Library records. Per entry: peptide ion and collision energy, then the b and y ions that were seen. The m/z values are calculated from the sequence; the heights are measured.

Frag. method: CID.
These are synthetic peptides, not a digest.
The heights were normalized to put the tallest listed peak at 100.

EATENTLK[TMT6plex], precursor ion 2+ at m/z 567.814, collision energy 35
376.276 100 y1
417.250 4 y5 2+
431.177 8 b4
467.774 27 y6 2+
489.360 62 y2
503.293 10 y7 2+
545.220 46 b5
590.407 27 y3
646.268 10 b6
704.450 25 y4
759.352 15 b7
833.493 4 y5
934.541 4 y6

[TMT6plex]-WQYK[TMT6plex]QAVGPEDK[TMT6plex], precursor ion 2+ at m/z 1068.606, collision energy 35
376.276 57 y1
416.250 7 b1
472.766 2 y7 2+
491.303 14 y2
544.308 12 b2
620.345 3 y3
632.366 8 b6 2+
681.900 13 b7 2+
707.371 9 b3
710.411 5 b8 2+
715.424 3 y9 2+
717.398 24 y4
774.419 100 y5
796.956 7 y10 2+
823.459 9 b10 2+
860.985 10 y11 2+
873.488 33 y6
880.972 78 b11 2+
944.525 35 y7
1192.688 38 b5
1263.725 52 b6
1362.793 79 b7
1419.815 25 b8
1429.842 10 y9
1592.905 9 y10
1645.910 9 b10
1720.963 6 y11
1760.937 60 b11

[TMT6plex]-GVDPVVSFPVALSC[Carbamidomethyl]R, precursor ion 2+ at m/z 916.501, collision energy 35
287.192 3 b1
386.260 5 b2
475.250 2 y8 2+
501.287 72 b3
568.300 3 y10 2+
598.340 1 b4
606.303 1 y5
697.408 5 b5
796.477 6 b6
802.424 10 y7
883.509 4 b7
949.492 4 y8
1030.577 5 b8
1036.524 11 y9
1135.593 7 y10
1226.698 2 b10
1234.661 1 y11
1297.735 1 b11
1331.714 100 y12
1410.819 1 b12
1446.741 4 y13

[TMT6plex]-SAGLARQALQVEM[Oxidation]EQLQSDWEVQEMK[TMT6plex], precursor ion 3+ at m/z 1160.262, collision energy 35
376.276 9 y1
457.274 2 b7 2+
496.768 1 y6 2+
507.316 3 y2
549.335 1 b9 2+
589.807 3 y7 2+
613.364 4 b10 2+
629.382 2 b5
636.359 4 y3
647.321 1 y8 2+
662.899 2 b11 2+
690.837 2 y9 2+
727.420 8 b12 2+
754.866 2 y10 2+
764.417 9 y4
785.483 2 b6
800.938 3 b13 2+
811.408 2 y11 2+
863.486 8 y5
865.459 5 b14 2+
875.438 4 y12 2+
913.542 4 b7
929.488 9 b15 2+
939.959 3 y13 2+
984.579 3 b8
986.030 7 b16 2+
992.528 7 y6
1013.477 4 y14 2+
1050.059 10 b17 2+
1077.998 6 y15 2+
1093.575 7 b18 2+
1097.663 11 b9
1127.532 100 y16 2+
1178.608 12 y7
1191.561 3 y17 2+
1225.721 6 b10
1244.129 5 b20 2+
1248.103 3 y18 2+
1283.622 1 y19 2+
1293.635 6 y8
1308.650 7 b21 2+
1324.790 5 b11
1347.651 2 y20 2+
1358.184 5 b22 2+
1380.667 10 y9
1422.213 3 b23 2+
1425.702 3 y21 2+
1453.832 5 b12
1461.220 2 y22 2+
1486.735 4 b24 2+
1508.725 5 y10
1517.762 1 y23 2+
1546.273 1 y24 2+
1552.255 7 b25 2+
1581.792 1 y25 2+
1600.868 1 b13
1621.809 2 y11
1729.910 2 b14
1749.868 2 y12
1878.911 2 y13

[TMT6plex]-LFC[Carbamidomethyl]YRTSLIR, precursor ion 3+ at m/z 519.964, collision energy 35
175.119 15 y1
288.203 3 y2
343.254 7 b1
373.238 2 y6 2+
401.287 4 y3
454.769 6 y7 2+
485.263 15 b5 2+
488.319 14 y4
490.323 20 b2
534.785 2 y8 2+
535.786 1 b6 2+
579.302 11 b7 2+
589.367 28 y5
608.319 15 y9 2+
635.844 54 b8 2+
650.353 17 b3
692.386 100 b9 2+
813.417 4 b4
1270.682 3 b8

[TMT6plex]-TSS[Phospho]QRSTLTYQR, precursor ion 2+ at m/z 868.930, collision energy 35
303.178 8 y2
331.218 9 b1
391.214 7 y6 2+
418.250 13 b2
434.730 26 y7 2+
466.241 64 y3
478.724 8 b6 2+
512.780 10 y8 2+
529.247 16 b7 2+
567.289 51 y4
576.810 19 y9 2+
585.248 34 b3
585.789 9 b8 2+
636.313 13 b9 2+
660.309 13 y10 2+
680.373 74 y5
703.825 39 y11 2+
713.307 45 b4
717.845 13 b10 2+
781.420 100 y6
956.440 12 b6
1024.553 16 y8
1057.488 7 b7
1152.612 50 y9
1170.572 13 b8
1271.619 7 b9
1319.610 14 y10
1406.642 14 y11
1434.683 8 b10
1562.741 31 b11

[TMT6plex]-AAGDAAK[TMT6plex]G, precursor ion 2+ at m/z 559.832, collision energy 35
301.207 18 b1
372.244 17 b2
374.214 1 y6 2+
429.266 10 b3
433.297 15 y2
504.334 14 y3
522.316 77 b7 2+
544.293 100 b4
575.371 76 y4
615.330 9 b5
686.367 9 b6
690.398 7 y5
747.420 20 y6
818.457 28 y7

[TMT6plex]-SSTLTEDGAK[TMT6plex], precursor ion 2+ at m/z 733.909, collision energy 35
317.202 5 b1
376.276 20 y1
404.234 5 b2
425.229 1 y6 2+
447.313 5 y2
504.334 94 y3
505.282 22 b3
618.366 23 b4
619.361 21 y4
719.414 13 b5
748.404 8 y5
848.456 12 b6
849.452 22 y6
962.536 14 y7
963.483 100 b7
1020.505 7 b8
1063.583 9 y8
1091.542 11 b9
1150.615 12 y9

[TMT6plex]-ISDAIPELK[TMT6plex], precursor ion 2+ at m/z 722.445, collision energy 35
343.254 16 b1
376.276 27 y1
414.773 1 y5 2+
430.286 8 b2
489.360 32 y2
545.313 98 b3
551.321 2 y8 2+
616.350 69 b4
618.402 5 y3
715.455 100 y4
729.434 42 b5
826.487 2 b6
828.539 13 y5
899.576 58 y6
955.530 17 b7
1014.603 7 y7
1068.614 10 b8
1101.635 25 y8

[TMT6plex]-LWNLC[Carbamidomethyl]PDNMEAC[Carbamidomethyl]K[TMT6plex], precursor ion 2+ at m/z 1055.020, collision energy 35
343.254 11 b1
376.276 8 y1
529.334 15 b2
536.306 12 y2
597.278 2 y8 2+
607.344 22 y3
643.377 40 b3
677.294 2 y9 2+
736.386 12 y4
756.461 35 b4
867.427 10 y5
883.897 14 y12 2+
916.491 62 b5
981.469 67 y6
1013.544 2 b6
1096.496 6 y7
1128.571 48 b7
1193.549 100 y8
1242.614 6 b8
1353.580 41 y9
1373.654 6 b9
1466.664 16 y10
1502.697 13 b10
1573.734 6 b11
1580.707 14 y11
1733.765 5 b12
1766.786 14 y12

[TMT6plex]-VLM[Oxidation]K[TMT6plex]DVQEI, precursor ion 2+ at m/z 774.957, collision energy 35
329.239 16 b1
389.203 1 y3
442.323 13 b2
473.812 5 b4 2+
488.271 1 y4
531.325 57 b5 2+
580.859 19 b6 2+
589.358 7 b3
644.889 57 b7 2+
709.410 100 b8 2+
946.616 1 b4
960.556 9 y6
1061.643 4 b5
1107.592 6 y7
1160.711 5 b6
1220.676 11 y8

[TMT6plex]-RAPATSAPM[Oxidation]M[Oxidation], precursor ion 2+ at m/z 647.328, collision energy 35
313.089 6 y2
363.727 1 b5 2+
386.271 8 b1
407.243 3 b6 2+
410.141 52 y3
442.761 9 b7 2+
457.308 8 b2
481.179 7 y4
491.288 13 b8 2+
554.361 3 b3
564.805 38 b9 2+
568.211 3 y5
625.398 23 b4
669.258 1 y6
726.446 7 b5
813.478 10 b6
837.348 7 y8
884.515 100 b7
908.385 4 y9
981.568 2 b8
1128.603 14 b9

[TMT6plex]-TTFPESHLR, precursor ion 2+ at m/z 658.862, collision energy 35
288.203 7 y2
321.172 1 y5 2+
331.218 15 b1
369.698 3 y6 2+
425.262 3 y3
432.266 18 b2
443.233 2 y7 2+
493.756 4 y8 2+
512.294 100 y4
515.264 36 b7 2+
571.806 21 b8 2+
579.334 38 b3
641.337 47 y5
676.387 5 b4
738.389 52 y6
805.429 75 b5
885.458 21 y7
892.461 20 b6
986.505 37 y8
1029.520 18 b7
1142.604 39 b8

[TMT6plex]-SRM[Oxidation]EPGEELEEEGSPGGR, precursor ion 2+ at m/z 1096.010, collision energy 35
386.215 16 y4
473.303 29 b2
530.268 68 y6
620.339 8 b3
659.311 50 y7
749.381 50 b4
788.353 42 y8
859.891 3 b13 2+
903.456 5 b6
917.396 16 y9
937.913 5 y17 2+
1008.955 13 b17 2+
1030.480 42 y10
1032.498 63 b7
1159.523 29 y11
1161.541 16 b8
1288.565 3 y12
1345.587 3 y13
1403.667 24 b10
1442.639 100 y14
1532.710 18 b11
1571.682 8 y15
1661.753 32 b12
1718.774 8 b13
1805.806 5 b14
1959.880 3 b16